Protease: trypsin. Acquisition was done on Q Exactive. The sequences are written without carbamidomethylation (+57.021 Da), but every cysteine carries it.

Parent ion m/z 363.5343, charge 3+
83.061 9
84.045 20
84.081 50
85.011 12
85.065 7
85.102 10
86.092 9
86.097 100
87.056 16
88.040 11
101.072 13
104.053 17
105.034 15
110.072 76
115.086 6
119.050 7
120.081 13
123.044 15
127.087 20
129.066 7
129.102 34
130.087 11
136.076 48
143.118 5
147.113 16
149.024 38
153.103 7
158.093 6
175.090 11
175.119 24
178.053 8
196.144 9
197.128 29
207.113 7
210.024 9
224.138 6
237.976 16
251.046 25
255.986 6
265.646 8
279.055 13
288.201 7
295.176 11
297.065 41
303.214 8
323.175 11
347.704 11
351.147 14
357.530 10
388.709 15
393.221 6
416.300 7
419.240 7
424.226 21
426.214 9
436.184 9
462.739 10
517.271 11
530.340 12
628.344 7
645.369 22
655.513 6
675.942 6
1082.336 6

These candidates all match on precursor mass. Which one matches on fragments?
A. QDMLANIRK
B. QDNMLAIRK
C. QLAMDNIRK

Select C (QLAMDNIRK).

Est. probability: 0.99
Assignments:
  86.097 imm(L/I)
  84.081 imm(K-NH3)
  129.102 y1-H2O
  645.369 y5
  424.226 y7^2+
  84.045 imm(Q-NH3)
  104.053 imm(M)
  87.056 imm(N)
  147.113 y1
  388.709 y6^2+
  101.072 a1
  530.340 y4
  130.087 y1-NH3
  88.040 imm(D)
  295.176 b3-H2O
  462.739 b8-H2O^2+
  357.530 p-H2O^3+
  426.214 b4-H2O
  303.214 y2
  416.300 y3
  628.344 y5-NH3
  224.138 b2-H2O